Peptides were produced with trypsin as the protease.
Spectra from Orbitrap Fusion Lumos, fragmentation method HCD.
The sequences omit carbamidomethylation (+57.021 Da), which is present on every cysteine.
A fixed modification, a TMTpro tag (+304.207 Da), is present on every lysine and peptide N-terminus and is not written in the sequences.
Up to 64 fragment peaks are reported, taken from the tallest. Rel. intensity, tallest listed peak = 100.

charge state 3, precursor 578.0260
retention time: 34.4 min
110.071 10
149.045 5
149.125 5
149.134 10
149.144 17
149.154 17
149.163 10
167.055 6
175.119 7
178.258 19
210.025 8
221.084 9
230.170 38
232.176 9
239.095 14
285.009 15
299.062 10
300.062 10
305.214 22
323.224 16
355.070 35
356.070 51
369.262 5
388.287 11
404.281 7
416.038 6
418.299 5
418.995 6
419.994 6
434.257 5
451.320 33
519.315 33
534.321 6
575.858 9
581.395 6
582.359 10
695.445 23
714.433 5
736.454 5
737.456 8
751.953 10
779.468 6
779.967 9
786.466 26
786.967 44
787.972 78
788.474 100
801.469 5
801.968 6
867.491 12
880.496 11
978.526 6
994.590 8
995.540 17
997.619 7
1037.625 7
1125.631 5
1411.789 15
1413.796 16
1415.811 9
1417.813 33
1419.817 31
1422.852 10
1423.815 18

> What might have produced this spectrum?
KQGDLMK
Confidence in the match: 0.99

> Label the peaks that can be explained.
451.32 y1 | 582.36 y2 | 695.45 y3 | 867.49 y5 | 369.26 b1++ | 1037.63 b4 | 519.32 b4++ | 575.86 b5++ | 978.53 y6-NH3 | 305.21 tag ion